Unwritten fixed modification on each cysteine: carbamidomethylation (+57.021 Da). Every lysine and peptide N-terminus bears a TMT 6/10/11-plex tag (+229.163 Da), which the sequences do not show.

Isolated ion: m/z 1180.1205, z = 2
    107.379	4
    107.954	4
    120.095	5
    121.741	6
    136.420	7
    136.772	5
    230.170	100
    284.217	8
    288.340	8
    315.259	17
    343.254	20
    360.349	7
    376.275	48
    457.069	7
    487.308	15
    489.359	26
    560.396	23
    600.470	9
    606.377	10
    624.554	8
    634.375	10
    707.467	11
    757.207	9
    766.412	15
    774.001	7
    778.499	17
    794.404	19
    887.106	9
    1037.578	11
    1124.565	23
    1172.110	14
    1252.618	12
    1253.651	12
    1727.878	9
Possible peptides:
  IGSFCLSEAGAGSDAFALK - high
Mods: only the fixed ones | Elemental formula: C99[13C]8H169N23[15N]2O32S | Calculated mass: 2358.2295 Da | Intensity explained: 66% | Protein match: Short/branched chain specific acyl-CoA dehydrogenase, mitochondrial (ACADSB, A0ABI7X857) | Species: Felis catus | Stretches of unproven order: G2-S3, L6-A11, G12-D14
Ions assigned: 230.17 (cleaved tag), 315.26 (a1), 343.25 (b1), 376.28 (y1), 487.31 (b3), 489.36 (y2), 560.40 (y3), 606.38 (a4), 634.38 (b4), 707.47 (y4), 766.41 (a5), 778.50 (y5), 794.40 (b5), 1037.58 (y8)

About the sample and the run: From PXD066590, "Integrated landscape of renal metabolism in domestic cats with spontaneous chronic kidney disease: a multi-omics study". Biological source: Felis catus. The sample: material: kidney cortex. enzyme=trypsin. MS instrument: Orbitrap Fusion Lumos.